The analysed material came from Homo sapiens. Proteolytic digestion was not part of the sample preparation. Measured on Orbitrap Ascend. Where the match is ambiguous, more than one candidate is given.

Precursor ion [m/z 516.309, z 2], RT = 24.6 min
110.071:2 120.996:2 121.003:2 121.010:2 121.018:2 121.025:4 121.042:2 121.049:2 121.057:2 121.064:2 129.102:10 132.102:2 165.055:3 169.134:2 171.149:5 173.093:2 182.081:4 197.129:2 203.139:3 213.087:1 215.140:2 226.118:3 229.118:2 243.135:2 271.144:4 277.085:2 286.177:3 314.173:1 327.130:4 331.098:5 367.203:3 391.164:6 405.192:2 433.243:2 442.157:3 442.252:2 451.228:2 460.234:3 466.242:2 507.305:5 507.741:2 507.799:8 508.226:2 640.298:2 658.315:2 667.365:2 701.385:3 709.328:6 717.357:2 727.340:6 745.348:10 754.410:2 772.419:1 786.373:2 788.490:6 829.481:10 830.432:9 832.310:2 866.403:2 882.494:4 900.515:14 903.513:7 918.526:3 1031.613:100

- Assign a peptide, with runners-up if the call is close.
  * KDSKLEKAL (prob. 99%)

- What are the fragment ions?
  132.102  y1
203.139  y2
788.490  y7
903.513  y8
701.385  b6
829.481  b7
900.515  b8
226.118  b2-H2O
442.252  b8-NH3++
507.305  precursor-H2O++
507.799  precursor-NH3++
1031.613  precursor

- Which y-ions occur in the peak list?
  y1, y2, y7 and y8.